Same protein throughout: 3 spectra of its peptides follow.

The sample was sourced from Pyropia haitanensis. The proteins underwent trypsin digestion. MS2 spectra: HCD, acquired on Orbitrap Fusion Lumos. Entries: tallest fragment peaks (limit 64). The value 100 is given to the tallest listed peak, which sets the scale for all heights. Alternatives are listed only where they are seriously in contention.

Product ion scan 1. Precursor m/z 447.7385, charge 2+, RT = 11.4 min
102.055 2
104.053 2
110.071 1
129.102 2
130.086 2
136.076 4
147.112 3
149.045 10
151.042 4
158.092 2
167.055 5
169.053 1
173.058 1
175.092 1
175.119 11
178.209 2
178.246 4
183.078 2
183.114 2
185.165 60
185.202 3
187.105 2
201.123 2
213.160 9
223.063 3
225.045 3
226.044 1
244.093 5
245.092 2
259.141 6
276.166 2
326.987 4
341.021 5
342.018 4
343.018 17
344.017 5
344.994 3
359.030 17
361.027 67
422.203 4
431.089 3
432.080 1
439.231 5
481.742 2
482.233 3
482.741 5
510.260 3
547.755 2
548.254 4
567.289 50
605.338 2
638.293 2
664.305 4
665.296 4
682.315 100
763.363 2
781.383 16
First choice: LVDGAYTR 99%
Labelled peaks: 682.315 -> y6, 185.165 -> a2, 567.289 -> y5, 781.383 -> y7, 175.119 -> y1, 213.160 -> b2, 259.141 -> y2-NH3, 244.093 -> int. DGA, 439.231 -> y3, 422.203 -> y3-NH3, 136.076 -> imm Y, 664.305 -> y6-H2O, 665.296 -> y6-NH3, 276.166 -> y2, 158.092 -> y1-NH3, 173.058 -> int. DG

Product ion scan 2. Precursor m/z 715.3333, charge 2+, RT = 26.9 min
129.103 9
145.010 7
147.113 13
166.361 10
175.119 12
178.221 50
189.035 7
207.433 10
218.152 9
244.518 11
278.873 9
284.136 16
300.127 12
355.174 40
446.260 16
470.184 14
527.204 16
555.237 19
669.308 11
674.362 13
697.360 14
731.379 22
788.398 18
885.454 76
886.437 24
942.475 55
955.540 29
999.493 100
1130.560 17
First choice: AGGGGMGGPGGPMDLAK 99%
Labelled peaks: 999.493 -> y11, 885.454 -> y9, 942.475 -> y10, 731.379 -> y7, 788.398 -> y8, 527.204 -> b8-H2O, 446.260 -> y4, 470.184 -> b7-H2O, 147.113 -> y1, 674.362 -> y6, 300.127 -> b5, 129.103 -> y1-H2O, 218.152 -> y2

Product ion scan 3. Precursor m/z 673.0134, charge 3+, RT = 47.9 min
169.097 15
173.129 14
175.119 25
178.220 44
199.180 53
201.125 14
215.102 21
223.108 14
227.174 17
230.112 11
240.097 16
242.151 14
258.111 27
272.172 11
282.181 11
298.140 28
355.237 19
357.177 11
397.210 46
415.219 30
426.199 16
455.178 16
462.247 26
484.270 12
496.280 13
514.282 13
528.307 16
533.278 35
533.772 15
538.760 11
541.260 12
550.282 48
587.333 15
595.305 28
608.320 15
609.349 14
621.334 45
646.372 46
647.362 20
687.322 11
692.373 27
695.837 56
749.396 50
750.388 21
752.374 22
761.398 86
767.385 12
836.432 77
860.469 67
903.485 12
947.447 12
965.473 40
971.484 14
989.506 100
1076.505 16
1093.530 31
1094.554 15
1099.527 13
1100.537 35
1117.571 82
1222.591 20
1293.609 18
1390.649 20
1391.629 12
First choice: VDVTVLPAEQESGAGEFLR 99%
Labelled peaks: 836.432 -> y8, 695.837 -> y13²⁺, 749.396 -> y7, 397.210 -> b4-H2O, 621.334 -> y5, 965.473 -> y9, 1093.530 -> y10, 415.219 -> b4, 298.140 -> int. PAE, 692.373 -> y6, 258.111 -> int. AGE, 175.119 -> y1, 752.374 -> y14²⁺, 215.102 -> b2, 1390.649 -> y13, 1222.591 -> y11, 1293.609 -> y12, 1076.505 -> y10-NH3, 240.097 -> int. AGE-H2O, 426.199 -> int. PAEQ, 496.280 -> b5-H2O, 514.282 -> b5, 947.447 -> y9-H2O, 687.322 -> y13-NH3²⁺, 538.760 -> y10-NH3²⁺, 282.181 -> int. LPA

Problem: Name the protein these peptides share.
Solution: Uncharacterized protein (I4F81_001363, A0ACC3BMM8, Pyropia yezoensis).

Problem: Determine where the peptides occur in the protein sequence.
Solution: VDVTVLPAEQESGAGEFLR (241-259), AGGGGMGGPGGPMDLAK (278-294), LVDGAYTR (715-722).

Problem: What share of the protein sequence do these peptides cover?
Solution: Sequence coverage is 6% (44 of 771 residues).